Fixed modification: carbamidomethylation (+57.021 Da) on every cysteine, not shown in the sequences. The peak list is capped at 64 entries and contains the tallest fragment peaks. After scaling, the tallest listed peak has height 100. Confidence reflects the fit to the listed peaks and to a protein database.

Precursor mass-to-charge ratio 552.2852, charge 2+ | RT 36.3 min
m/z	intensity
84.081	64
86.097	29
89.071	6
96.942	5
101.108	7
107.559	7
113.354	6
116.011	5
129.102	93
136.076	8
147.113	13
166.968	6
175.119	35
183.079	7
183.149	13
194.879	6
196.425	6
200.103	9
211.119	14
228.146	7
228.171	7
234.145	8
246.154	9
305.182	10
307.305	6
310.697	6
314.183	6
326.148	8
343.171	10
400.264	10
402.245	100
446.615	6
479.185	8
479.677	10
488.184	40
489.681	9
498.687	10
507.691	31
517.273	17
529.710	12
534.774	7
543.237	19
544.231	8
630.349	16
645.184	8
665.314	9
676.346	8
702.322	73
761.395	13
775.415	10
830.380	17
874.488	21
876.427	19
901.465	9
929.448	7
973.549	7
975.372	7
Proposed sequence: ARDMIDAGVR
Confidence: 0.99
Alternatives: -
Modifications: none; Chemical formula: C44H78N16O15S; Calculated mass: 1102.5553 Da; Precursor error: +0.5 ppm; Intensity explained: 38%; Cleavages seen: 6 of 9; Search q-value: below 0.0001; Source protein: Imidazolonepropionase (hutI, A0ABN3ZFY3); Measured neutral mass: 1102.556 Da; Residues whose order the peaks leave open: A1-R2, M4-I5, A7-G8
Annotated peaks: Imm-L/I at 86.097, y(1) at 175.119, b(2)-NH3 at 211.119, b(2) at 228.146, y(3)-NH3 at 314.183, b(3)-NH3 at 326.148, b(3) at 343.171, y(4) at 402.245, y(5) at 517.273, b(6) at 702.322, y(7) at 761.395, b(8) at 830.380, y(8) at 876.427, b(9) at 929.448
Probable co-eluting peptide: KVVVEEIASK (2+, m/z 551.33): y(1) at 147.113, b(2) at 228.171, y(2) at 234.145, y(3) at 305.182, y(6) at 676.346, y(7) at 775.415, y(8) at 874.488, y(9) at 973.549

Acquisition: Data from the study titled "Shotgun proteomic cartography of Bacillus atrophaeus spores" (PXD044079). Sample species: Bacillus atrophaeus ATCC 9372. Conditions of this sample: strain: ATCC 9372; material: spores; extract: SDS-PAGE single band, trypsin digest. The digest was prepared with trypsin. Instrument | Q Exactive HF.